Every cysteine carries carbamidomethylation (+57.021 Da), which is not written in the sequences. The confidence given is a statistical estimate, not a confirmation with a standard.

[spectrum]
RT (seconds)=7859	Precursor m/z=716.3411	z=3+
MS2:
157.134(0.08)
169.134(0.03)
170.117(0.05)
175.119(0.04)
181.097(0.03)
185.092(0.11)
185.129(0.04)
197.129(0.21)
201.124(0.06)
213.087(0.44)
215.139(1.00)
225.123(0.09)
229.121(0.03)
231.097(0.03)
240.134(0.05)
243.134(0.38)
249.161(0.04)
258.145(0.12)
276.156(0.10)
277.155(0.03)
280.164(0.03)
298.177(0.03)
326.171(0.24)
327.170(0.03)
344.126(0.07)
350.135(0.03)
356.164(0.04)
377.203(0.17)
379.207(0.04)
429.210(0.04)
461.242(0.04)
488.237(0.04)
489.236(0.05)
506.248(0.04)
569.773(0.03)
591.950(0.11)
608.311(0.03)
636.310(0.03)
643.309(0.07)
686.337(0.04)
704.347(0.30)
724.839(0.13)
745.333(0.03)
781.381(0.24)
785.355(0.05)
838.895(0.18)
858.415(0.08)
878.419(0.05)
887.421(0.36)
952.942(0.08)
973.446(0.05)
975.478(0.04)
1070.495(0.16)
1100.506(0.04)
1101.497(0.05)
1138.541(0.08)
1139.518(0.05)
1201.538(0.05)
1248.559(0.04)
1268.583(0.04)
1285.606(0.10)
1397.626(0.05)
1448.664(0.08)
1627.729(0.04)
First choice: EIMPDLYFYRDPTETEK 99%
PTMs: none
Molecular formula: C97H143N21O32S
Error: +4.0 ppm
Intensity explained: 77%
Bonds covered: 12 of 16
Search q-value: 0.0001
Protein's organism: Caenorhabditis elegans
Precursor neutral mass: 2146.001 Da
Order taken from the database: E1-I2, R10-D11, P12-T13, E16-K17
Fragment matches:
185.092 → internal PD-CO
201.124 → internal DL-CO
213.087 → internal PD
215.139 → a2
225.123 → b2-H2O
229.121 → internal DL
231.097 → internal TE
243.134 → b2
249.161 → internal LY-CO
258.145 → y2-H2O
276.156 → y2
277.155 → internal LY
326.171 → internal PDL
344.126 → internal MPD
356.164 → b3-H2O
377.203 → y3
488.237 → y8^2
489.236 → internal PDLY
506.248 → y4
569.773 → y9^2
591.950 → y14^3
643.309 → y10^2
686.337 → y6-H2O
704.347 → y6
724.839 → y11^2
781.381 → y12^2
838.895 → y13^2
878.419 → y14-H2O^2
887.421 → y14^2
952.942 → y15^2
975.478 → y8
1138.541 → y9
1268.583 → y10-NH3
1285.606 → y10
1448.664 → y11

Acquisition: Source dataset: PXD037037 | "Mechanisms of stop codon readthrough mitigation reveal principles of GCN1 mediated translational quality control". Species listed for the study: Caenorhabditis elegans and Homo sapiens. The proteins were cleaved with trypsin. Precursors were fragmented using HCD; instrument: Q Exactive HF.